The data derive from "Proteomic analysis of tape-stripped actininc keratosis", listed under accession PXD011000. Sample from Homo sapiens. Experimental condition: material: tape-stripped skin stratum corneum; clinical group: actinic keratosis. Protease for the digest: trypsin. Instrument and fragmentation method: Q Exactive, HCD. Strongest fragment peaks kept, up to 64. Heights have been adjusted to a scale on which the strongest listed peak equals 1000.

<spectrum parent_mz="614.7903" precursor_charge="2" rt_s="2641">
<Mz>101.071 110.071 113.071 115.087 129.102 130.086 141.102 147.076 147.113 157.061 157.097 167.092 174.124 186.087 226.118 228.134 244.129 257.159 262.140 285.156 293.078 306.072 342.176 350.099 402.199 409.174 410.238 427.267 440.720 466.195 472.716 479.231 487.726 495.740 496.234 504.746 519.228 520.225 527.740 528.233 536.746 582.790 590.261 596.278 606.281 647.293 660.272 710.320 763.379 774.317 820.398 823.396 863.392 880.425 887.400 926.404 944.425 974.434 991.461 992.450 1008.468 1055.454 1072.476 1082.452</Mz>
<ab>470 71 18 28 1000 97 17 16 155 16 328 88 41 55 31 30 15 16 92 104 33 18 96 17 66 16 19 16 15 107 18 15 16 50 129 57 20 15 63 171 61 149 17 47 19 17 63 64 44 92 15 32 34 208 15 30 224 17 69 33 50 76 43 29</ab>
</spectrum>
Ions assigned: 147.113 -> y1, 262.140 -> y2, 409.174 -> y3, 466.195 -> y4, 660.272 -> y5, 774.317 -> y6, 887.400 -> y7, 944.425 -> y8, 472.716 -> y8^2+, 1072.476 -> y9, 536.746 -> y9^2+, 157.097 -> b2, 285.156 -> b3, 342.176 -> b4, 763.379 -> b7, 820.398 -> b8, 1082.452 -> b10, 130.086 -> y1-17, 244.129 -> y2-18, 596.278 -> y5-64, 710.320 -> y6-64, 880.425 -> y8-64, 926.404 -> y8-18, 1055.454 -> y9-17, 504.746 -> y9-64^2+, 527.740 -> y9-18^2+, 528.233 -> y9-17^2+, 402.199 -> b8-17^2+, 129.102 -> a2, 257.159 -> a3, 582.790 -> precursor-64^2+, 606.281 -> precursor-17^2+, 186.087 -> int QG, 228.134 -> int VQ, 479.231 -> int GLNH[Carbamidomethyl], 101.071 -> imm Q, 110.071 -> imm H
Candidate: GVQGLNH[Carbamidomethyl]GM[Oxidation]DK
Posterior probability: 0.90
Modified residues: carbamidomethylation on H7 and oxidation on M9 | Calculated monoisotopic mass: 1227.5666 Da | Precursor error: -0.5 ppm | Cleavages seen: 9 of 10 | Taxon: Homo sapiens | Precursor neutral mass: 1227.566 Da | Residues whose order the peaks leave open: G1-V2